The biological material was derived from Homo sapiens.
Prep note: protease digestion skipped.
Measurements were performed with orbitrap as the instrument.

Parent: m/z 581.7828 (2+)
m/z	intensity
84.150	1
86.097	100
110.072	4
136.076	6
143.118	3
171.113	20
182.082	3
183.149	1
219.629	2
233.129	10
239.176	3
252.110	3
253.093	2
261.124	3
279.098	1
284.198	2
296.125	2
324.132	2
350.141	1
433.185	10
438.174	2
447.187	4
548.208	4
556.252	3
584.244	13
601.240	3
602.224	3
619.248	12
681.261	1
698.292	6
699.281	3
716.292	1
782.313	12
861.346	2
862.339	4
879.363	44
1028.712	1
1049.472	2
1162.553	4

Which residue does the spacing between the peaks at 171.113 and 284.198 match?
That is a gap of 113.085, so it matches leucine or isoleucine (L/I) (residue mass 113.084).

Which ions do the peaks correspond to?
182.082 = y1 +Y | 296.125 = y2 +N | 433.185 = y3 +H | 548.208 = y4 +D | 619.248 = y5 +A | 782.313 = y6 +Y | 879.363 = y7 +P | 1049.472 = y9 +GL | 171.113 = b2 +IG | 284.198 = b3 +L | 279.098 = y2-NH3 | 601.240 = y5-H2O | 602.224 = y5-NH3 | 861.346 = y7-H2O | 862.339 = y7-NH3 | 143.118 = a2 | 1162.553 = precursor | 233.129 = PY-CO internal | 252.110 = HN internal | 253.093 = DH internal | 261.124 = PY internal | 324.132 = ADH internal | 438.174 = ADHN internal | 447.187 = PYAD internal | 698.292 = PYADHN internal | 86.097 = imm(L/I) | 110.072 = imm(H) | 136.076 = imm(Y)

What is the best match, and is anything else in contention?
IGLPYADHNY
Confidence in the match: 0.99
Also possible: nothing close

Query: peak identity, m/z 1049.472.
The peak at m/z 1049.472 is the ion y9, which here means the last 9 residues (GLPYADHNY), charge 1+.

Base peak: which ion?
m/z 86.097 corresponds to imm(L/I), i.e. the immonium ion of leucine or isoleucine.

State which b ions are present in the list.
b2 and b3.